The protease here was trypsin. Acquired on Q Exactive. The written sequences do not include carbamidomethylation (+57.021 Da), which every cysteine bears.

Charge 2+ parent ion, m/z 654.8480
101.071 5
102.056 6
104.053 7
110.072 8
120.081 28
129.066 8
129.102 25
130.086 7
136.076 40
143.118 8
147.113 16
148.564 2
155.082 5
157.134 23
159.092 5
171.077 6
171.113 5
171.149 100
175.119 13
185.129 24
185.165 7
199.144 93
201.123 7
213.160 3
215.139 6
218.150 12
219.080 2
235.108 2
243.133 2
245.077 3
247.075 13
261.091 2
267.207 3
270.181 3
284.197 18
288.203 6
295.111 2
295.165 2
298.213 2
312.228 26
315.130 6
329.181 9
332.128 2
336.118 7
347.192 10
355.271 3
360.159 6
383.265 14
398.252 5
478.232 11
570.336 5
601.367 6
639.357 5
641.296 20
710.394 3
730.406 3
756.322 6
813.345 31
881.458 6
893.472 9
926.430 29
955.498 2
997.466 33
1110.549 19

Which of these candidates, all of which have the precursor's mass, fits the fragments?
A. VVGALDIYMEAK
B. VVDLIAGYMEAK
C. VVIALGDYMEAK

Candidate C: VVIALGDYMEAK.

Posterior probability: 99%
Assignments:
- 102.056: E immonium
- 104.053: M immonium
- 129.102: y1-H2O
- 130.086: y1-NH3
- 136.076: Y immonium
- 143.118: int LG-CO
- 147.113: y1
- 157.134: int IA-CO
- 171.113: int LG
- 171.149: a2
- 185.129: int IA
- 185.165: int VI-CO
- 199.144: b2
- 201.123: y2-NH3
- 213.160: int VI
- 218.150: y2
- 261.091: int ME
- 284.197: int VIA
- 295.111: int YM
- 298.213: int IAL
- 312.228: b3
- 329.181: y3-H2O
- 332.128: int MEA
- 336.118: int GDY
- 347.192: y3
- 355.271: a4
- 383.265: b4
- 478.232: y4
- 641.296: y5
- 756.322: y6
- 813.345: y7
- 926.430: y8
- 997.466: y9
- 1110.549: y10